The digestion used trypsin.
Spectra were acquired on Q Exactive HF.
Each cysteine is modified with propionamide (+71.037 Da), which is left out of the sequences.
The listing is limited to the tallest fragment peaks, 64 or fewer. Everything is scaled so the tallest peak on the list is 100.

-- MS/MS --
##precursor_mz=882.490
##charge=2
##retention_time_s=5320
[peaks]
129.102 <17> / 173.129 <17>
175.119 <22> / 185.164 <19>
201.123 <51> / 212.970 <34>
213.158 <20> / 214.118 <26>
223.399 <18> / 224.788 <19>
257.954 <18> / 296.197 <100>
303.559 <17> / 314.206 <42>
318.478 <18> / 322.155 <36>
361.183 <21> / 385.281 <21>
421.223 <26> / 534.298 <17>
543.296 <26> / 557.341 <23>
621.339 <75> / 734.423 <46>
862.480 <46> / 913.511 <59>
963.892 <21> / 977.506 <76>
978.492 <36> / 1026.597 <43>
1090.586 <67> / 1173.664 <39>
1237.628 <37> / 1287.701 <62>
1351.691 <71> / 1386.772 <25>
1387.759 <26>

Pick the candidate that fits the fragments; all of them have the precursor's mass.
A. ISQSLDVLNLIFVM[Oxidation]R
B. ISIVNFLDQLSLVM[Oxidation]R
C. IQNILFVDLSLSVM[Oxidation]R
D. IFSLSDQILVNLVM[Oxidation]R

B fits best. b and y ions matched to peaks: 4 for A, 11 for B, 4 for C and 4 for D.

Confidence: very high, 99%
Fragment annotation:
296.20 → b3-H2O+
977.51 → y8+
621.34 → y5+
1351.69 → y11+
1090.59 → y9+
1287.70 → y11-CH4SO+
913.51 → y8-CH4SO+
201.12 → b2+
734.42 → y6+
862.48 → y7+
1026.60 → y9-CH4SO+
314.21 → b3+
1173.66 → y10-CH4SO+
322.16 → y2+
421.22 → y3+
214.12 → internal VN
1386.77 → y12-CH4SO+
557.34 → y5-CH4SO+
175.12 → y1+
213.16 → internal IV
185.16 → internal IV-CO
173.13 → a2+